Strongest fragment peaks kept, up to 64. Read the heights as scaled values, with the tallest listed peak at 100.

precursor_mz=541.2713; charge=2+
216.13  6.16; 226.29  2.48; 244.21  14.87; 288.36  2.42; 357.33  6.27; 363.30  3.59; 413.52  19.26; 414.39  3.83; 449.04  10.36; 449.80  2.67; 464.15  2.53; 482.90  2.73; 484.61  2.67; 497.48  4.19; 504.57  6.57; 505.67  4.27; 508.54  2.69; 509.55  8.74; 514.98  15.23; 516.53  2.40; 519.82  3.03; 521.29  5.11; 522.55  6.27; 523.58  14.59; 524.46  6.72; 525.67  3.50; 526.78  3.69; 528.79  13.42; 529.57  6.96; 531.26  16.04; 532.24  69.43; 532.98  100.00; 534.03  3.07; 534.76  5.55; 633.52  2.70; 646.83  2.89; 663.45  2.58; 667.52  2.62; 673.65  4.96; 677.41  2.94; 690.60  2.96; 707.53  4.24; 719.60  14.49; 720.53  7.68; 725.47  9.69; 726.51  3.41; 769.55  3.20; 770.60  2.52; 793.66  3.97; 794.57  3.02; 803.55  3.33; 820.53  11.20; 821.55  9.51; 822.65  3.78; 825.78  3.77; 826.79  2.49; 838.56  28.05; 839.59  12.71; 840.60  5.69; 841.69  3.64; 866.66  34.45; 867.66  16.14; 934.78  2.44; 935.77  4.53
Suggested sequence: SQM[Oxidation]SQFLPK, probability 99%
Modified residues: oxidation on M3
Elemental formula: C47H76N12O15S
Share of listed intensity explained: 43%
Bonds covered: 6 of 8
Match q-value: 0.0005
Fragment ions: 216.13 (b2), 226.29 (y2-H2O), 244.21 (y2), 357.33 (y3), 363.30 (b3), 504.57 (y4), 532.24 (parent-H2O++), 707.53 (b6-H2O), 719.60 (y6), 720.53 (y6 13C), 725.47 (b6), 726.51 (b6 13C), 820.53 (b7-H2O), 838.56 (b7), 839.59 (b7 13C), 866.66 (y7), 867.66 (y7 13C), 935.77 (b8)

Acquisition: The material is from Selaginella moellendorffii. Sample conditions: run type: fraction series; material: green tissue; extract: native protein extract, size exclusion chromatography; fraction: SEC fraction 20. The sample was digested using trypsin. Data acquired on Orbitrap Fusion Lumos. Fragments were measured at unit resolution, so match them within 0.5 m/z.